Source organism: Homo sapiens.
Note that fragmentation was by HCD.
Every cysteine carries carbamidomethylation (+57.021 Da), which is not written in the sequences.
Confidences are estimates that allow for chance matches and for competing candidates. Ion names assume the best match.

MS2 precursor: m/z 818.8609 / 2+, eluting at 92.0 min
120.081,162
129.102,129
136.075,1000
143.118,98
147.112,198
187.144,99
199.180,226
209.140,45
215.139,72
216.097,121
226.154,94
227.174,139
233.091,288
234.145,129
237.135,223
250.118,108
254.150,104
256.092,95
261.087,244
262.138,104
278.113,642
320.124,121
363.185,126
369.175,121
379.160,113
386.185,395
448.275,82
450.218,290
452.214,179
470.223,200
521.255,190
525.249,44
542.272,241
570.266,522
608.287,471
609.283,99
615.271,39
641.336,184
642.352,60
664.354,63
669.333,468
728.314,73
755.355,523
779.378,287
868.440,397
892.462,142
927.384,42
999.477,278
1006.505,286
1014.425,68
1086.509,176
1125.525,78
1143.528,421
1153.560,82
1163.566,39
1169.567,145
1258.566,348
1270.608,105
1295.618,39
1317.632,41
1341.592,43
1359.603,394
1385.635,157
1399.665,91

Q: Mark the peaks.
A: 147.11 -> y1 | 262.14 -> y2 | 363.19 -> y3 | 450.22 -> y4 | 521.26 -> y5 | 608.29 -> y6 | 755.36 -> y7 | 868.44 -> y8 | 999.48 -> y9 | 1086.51 -> y10 | 1143.53 -> y11 | 1258.57 -> y12 | 1359.60 -> y13 | 278.11 -> b2 | 379.16 -> b3 | 129.10 -> y1-H2O | 369.18 -> y7-H2O++ | 1125.53 -> y11-H2O | 1341.59 -> y13-H2O | 261.09 -> b2-NH3 | 250.12 -> a2 | 216.10 -> int NT | 120.08 -> Imm-F | 136.08 -> Imm-Y

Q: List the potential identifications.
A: YNTDGSMLFSASTDK
Reliability: 99%

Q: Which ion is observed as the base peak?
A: That's Imm-Y at m/z 136.075, in other words the immonium ion of tyrosine.

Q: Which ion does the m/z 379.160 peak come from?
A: The identity of the m/z 379.160 peak is b3: the first 3 residues (YNT), charge 1+.